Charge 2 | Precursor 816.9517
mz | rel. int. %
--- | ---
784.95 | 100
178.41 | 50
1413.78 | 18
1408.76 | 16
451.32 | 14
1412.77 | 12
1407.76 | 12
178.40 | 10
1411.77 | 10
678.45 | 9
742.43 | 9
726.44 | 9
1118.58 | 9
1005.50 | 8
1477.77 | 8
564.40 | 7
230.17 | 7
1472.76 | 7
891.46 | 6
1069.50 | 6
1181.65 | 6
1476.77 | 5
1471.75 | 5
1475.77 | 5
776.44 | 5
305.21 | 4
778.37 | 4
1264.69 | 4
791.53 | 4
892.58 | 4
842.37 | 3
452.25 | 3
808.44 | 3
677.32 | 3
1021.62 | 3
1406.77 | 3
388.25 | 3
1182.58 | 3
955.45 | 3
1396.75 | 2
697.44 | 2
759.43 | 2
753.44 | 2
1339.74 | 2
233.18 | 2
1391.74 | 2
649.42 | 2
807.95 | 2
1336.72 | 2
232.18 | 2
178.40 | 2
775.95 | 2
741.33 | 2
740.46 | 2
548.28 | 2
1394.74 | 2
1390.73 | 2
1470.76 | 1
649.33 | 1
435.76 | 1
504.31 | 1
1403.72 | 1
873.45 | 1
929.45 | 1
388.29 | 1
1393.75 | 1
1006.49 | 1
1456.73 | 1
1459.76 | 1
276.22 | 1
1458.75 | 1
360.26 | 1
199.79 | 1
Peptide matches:
1. [TMTpro]-M[Oxidation]C[Carbamidomethyl]ETLNLK[TMTpro] | almost certain, 99%
PTMs: a TMTpro tag on the N-terminus, oxidation on M1, carbamidomethylation on C2 and a TMTpro tag on K8 | Molecular formula: C57[13C]14H123N13[15N]4O21S2 | Explained intensity: 45% | Backbone bonds with an ion: 7 of 7 | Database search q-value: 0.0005 | Protein: Signal transducer and activator of transcription 6 (STAT6, P42226) | Order not shown by the fragments: none
Labelled peaks: intact tag at 305.21; y1+ at 451.32; b1+ at 452.25; b2-CH4SO+ at 548.28; y2+ at 564.40; b3-CH4SO+ at 677.32; y3+ at 678.45; b3+ at 741.33; b4-CH4SO+ at 778.37; p-CH4SO++ at 784.95; y4+ at 791.53; p-H2O++ at 807.95; p-NH3++ at 808.44; b4+ at 842.37; b5-CH4SO+ at 891.46; y5+ at 892.58; b5+ at 955.45; b6-CH4SO+ at 1005.50; y6+ at 1021.62; b6+ at 1069.50; b7-CH4SO+ at 1118.58; y7+ at 1181.65; b7+ at 1182.58

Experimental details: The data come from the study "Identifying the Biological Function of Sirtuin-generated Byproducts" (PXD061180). Sampled organism(s): Homo sapiens. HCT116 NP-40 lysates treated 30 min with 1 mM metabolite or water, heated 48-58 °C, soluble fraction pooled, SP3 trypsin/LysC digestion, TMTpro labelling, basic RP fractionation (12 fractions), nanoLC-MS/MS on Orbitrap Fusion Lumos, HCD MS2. Recorded for this sample: strain: HCT116; material: cell lysate; extract: soluble fraction after 48-58 °C heat gradient; multiplexed treatments: water control, O-acetyl-ADP-ribose, ADP-ribose, nicotinamide, NAD, AMP (1 mM each). Cleaved with trypsin. Instrument: Orbitrap Fusion Lumos (fragmentation by HCD).